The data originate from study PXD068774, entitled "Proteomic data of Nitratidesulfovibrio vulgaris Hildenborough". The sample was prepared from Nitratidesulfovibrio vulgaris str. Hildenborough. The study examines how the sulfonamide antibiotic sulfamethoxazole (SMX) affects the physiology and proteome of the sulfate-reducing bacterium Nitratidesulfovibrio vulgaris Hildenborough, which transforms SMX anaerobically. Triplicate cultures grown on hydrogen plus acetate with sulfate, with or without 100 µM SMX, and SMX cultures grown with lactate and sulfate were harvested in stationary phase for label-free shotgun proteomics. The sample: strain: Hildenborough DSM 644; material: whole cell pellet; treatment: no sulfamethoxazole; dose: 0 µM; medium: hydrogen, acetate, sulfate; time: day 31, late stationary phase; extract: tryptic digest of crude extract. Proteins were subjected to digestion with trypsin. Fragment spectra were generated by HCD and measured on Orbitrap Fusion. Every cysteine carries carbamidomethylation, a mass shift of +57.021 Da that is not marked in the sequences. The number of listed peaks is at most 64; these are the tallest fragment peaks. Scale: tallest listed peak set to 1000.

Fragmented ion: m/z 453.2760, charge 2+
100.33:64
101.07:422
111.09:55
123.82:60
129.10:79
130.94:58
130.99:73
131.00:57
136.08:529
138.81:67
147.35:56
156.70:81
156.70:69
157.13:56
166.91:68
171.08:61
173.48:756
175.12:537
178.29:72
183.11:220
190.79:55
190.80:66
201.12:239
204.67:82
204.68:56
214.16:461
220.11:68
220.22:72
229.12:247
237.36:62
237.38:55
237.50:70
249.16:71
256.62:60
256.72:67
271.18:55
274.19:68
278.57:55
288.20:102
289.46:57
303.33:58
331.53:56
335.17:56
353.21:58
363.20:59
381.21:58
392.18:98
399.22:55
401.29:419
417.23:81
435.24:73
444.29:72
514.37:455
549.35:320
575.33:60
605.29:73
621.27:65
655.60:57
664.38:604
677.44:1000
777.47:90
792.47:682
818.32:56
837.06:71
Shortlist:
1. LDYLLLR, probability 99%
Molecular formula: C43H72N10O11
Precursor error: -0.8 ppm
Matched intensity: 43%
Bond coverage: 6 of 6
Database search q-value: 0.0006
Matched peaks: 175.12 y1 | 288.20 y2 | 401.29 y3 | 514.37 y4 | 677.44 y5 | 792.47 y6 | 229.12 b2 | 392.18 b3 | 271.18 y2-NH3 | 201.12 a2 | 136.08 Y immonium